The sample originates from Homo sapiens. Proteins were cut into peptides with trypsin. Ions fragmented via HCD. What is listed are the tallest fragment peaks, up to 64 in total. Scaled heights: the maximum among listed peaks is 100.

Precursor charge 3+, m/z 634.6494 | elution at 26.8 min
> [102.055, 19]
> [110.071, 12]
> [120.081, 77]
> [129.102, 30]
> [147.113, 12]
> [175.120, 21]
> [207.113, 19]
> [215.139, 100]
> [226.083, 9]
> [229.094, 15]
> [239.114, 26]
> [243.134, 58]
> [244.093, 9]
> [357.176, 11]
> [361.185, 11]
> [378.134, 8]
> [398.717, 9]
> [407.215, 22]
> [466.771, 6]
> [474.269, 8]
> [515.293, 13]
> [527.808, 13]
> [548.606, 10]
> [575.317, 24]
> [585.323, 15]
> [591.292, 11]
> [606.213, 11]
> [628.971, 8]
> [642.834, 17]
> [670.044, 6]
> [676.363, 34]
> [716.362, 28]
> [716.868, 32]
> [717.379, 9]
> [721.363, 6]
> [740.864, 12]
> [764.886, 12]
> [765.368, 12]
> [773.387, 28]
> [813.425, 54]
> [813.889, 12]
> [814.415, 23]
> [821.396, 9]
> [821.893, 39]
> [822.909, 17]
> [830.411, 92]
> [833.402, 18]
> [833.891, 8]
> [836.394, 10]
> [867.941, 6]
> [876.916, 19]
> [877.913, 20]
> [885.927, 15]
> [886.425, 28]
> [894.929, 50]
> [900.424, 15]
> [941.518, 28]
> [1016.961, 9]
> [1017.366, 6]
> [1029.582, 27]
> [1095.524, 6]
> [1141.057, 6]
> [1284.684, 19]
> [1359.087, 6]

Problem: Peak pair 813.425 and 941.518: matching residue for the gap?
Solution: The step is 128.093; lysine (K) has residue mass 128.095 and matches it.

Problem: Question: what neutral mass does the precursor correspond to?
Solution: Take the m/z, subtract 1.00728, multiply what remains by 3, and you get 1900.926 Da.

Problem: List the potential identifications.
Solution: LENNFDDIKHTTLGER
Match probability: 0.99

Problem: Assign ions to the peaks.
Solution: 175.120 y1, 361.185 y3, 474.269 y4, 575.317 y5, 676.363 y6, 813.425 y7, 407.215 y7 2+, 941.518 y8, 527.808 y9 2+, 585.323 y10 2+, 642.834 y11 2+, 716.362 y12 2+, 773.387 y13 2+, 830.411 y14 2+, 894.929 y15 2+, 243.134 b2, 357.176 b3, 764.886 y13-NH3 2+, 821.396 y14-H2O 2+, 821.893 y14-NH3 2+, 885.927 y15-H2O 2+, 886.425 y15-NH3 2+, 215.139 a2, 628.971 prec-NH3 3+, 226.083 internal EN-H2O, 229.094 internal NN, 239.114 internal HT, 244.093 internal EN, 378.134 internal FDD, 102.055 imm E, 110.071 imm H, 120.081 imm F, 716.868 y12 2+ iso1

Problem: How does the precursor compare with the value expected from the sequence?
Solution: The m/z should be 634.6499 in theory, so the error is -0.8 ppm.